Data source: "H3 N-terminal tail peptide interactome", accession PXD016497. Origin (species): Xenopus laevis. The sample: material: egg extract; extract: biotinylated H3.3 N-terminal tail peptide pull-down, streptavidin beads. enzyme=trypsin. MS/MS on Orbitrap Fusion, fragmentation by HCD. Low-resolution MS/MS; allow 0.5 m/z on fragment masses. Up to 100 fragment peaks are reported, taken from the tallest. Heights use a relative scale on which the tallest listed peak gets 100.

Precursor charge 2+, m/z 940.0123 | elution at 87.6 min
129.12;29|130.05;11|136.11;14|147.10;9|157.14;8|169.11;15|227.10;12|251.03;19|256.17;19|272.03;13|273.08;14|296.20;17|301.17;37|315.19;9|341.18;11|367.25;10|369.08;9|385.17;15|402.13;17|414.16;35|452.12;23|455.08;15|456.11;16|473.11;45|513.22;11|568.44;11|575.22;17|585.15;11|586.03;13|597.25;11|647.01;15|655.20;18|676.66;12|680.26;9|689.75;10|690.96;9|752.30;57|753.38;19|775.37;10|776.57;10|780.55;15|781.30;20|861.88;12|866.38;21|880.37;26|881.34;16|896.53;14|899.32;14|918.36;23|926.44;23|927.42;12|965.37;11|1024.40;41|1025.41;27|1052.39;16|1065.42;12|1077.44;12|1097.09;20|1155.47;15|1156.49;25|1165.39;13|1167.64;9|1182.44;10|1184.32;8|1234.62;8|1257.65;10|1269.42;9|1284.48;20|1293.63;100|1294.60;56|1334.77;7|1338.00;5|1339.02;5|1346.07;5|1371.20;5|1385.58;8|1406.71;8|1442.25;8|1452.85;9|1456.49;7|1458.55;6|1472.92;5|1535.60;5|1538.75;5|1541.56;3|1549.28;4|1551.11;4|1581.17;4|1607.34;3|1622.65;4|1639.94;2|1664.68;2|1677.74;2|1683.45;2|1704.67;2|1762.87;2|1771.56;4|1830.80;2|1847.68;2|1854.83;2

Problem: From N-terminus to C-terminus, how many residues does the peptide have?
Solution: Residue count: 19.

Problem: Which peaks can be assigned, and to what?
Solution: y1 +K 147.10, y4 +PVA 414.16, y5 +V 513.22, y13 1293.63, y14 +I 1406.71, y17 +AEA 1677.74, b3 +NSA 273.08, b4 +E 402.13, b5 +A 473.11, b6 +I 586.03, y1-H2O 129.12, b3-NH3 256.17, b4-NH3 385.17, b5-H2O 455.08, b5-NH3 456.11, a7 655.20, y13 M+1 1294.60

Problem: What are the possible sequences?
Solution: NSAEAIPVVAGDIEVPVAK - 99%

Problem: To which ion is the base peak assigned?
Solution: m/z 1293.63 corresponds to y13, i.e. the last 13 residues (PVVAGDIEVPVAK), charge 1+.